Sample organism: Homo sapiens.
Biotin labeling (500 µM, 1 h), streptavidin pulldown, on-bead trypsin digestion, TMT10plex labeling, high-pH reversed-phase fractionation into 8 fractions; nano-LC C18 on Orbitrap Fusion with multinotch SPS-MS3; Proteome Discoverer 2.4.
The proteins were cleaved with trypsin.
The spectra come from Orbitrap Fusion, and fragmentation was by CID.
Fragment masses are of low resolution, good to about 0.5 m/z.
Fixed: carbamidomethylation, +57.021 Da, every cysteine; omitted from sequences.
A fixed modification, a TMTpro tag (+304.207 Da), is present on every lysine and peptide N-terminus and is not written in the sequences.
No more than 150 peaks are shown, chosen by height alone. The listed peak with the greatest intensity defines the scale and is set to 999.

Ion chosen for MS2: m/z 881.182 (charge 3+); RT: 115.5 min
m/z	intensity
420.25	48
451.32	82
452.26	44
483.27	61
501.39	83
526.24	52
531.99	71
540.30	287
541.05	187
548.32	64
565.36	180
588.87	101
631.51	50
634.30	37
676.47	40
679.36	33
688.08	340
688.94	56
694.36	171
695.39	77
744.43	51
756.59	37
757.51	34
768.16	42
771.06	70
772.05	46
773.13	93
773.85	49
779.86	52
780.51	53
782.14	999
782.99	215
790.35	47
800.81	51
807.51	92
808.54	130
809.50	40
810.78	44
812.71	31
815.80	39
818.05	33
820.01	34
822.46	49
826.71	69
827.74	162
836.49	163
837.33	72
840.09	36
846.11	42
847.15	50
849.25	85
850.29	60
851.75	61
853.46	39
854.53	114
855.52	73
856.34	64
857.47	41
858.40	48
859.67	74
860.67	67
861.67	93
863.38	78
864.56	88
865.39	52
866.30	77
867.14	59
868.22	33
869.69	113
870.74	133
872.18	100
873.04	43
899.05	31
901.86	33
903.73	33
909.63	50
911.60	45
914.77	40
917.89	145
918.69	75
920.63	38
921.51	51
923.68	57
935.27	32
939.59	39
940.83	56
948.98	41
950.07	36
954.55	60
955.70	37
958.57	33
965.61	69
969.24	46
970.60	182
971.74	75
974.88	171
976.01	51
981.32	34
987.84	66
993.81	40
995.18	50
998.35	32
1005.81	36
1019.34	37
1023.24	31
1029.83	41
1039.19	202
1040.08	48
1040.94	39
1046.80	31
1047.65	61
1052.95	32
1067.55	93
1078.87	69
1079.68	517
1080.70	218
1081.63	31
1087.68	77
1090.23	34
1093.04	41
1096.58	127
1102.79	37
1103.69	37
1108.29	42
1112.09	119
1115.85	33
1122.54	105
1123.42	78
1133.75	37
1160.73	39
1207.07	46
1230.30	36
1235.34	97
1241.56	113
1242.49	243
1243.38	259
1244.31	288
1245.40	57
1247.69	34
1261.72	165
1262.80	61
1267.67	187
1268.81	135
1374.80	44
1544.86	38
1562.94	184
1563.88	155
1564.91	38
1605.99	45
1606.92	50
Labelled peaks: 451.32 -> y1 +K, 565.36 -> y2 +N, 694.36 -> y3 +E, 807.51 -> y4 +L, 970.60 -> y5 +Y, 1267.67 -> y8 +PSI, 1562.94 -> y11 +PPT, 782.14 -> y11^2, 1112.09 -> y14^2 +KLN, 420.25 -> b1 +D, 965.61 -> b3 +KL, 1079.68 -> b4 +N, 540.30 -> b4^2, 588.87 -> b5^2 +P, 1374.80 -> b7 +PT, 688.08 -> b7^2, 836.49 -> b10^2 +PSI, 917.89 -> b11^2 +Y, 974.88 -> b12^2 +L, 1039.19 -> b13^2 +E, 1096.58 -> b14^2 +N, 773.13 -> y11-H2O^2, 827.74 -> b10-H2O^2, 695.39 -> y3 M+1, 971.74 -> y5 M+1, 1080.70 -> b4 M+1, 1268.81 -> y8 M+1, 1563.88 -> y11 M+1
Proposed peptide: DKLNPPTPSIYLENK [99%]
Formula: C102[13C]21H200N22[15N]6O34 | Share of listed intensity explained: 41% | Backbone bonds with an ion: 10 of 14 | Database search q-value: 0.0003